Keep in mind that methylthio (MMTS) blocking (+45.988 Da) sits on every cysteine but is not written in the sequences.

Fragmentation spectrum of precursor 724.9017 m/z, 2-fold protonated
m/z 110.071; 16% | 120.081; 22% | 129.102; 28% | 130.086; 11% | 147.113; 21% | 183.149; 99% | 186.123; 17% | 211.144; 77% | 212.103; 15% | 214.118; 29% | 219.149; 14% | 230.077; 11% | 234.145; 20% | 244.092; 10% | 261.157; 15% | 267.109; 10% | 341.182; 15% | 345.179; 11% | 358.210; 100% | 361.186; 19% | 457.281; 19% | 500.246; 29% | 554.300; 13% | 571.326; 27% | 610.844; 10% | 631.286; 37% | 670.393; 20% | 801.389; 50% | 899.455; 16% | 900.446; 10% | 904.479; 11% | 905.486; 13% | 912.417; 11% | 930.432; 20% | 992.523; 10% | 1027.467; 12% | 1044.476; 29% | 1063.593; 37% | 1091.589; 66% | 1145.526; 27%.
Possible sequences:
#1 LDFLRPYSVPNK	99%
Modifications: none; Molecular formula: C68H105N17O18; Mass error: +4.5 ppm; Share of listed intensity explained: 37%; Cleavages seen: 6 of 11; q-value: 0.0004; From protein: Proteasome subunit beta type-7 (Psmb7, Q9JHW0); Neutral mass: 1447.789 Da; Order not fixed by the main ion series: L1-D2, F3-Y7
Annotated peaks:
* 120.08 = imm F
* 129.10 = y1-H2O
* 130.09 = y1-NH3
* 147.11 = y1
* 261.16 = y2
* 341.18 = y3-NH3
* 345.18 = y6-H2O++
* 358.21 = y3
* 457.28 = y4
* 610.84 = y10++
* 905.49 = b7
* 992.52 = b8
* 1063.59 = a9
* 1091.59 = b9

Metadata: The specimen is from Rattus norvegicus. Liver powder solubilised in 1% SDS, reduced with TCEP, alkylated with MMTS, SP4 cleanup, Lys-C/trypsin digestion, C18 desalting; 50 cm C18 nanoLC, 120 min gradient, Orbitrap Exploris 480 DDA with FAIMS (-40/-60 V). Proteins were digested with trypsin. The mass spectrometer used was Orbitrap Exploris 480, with HCD as the fragmentation method.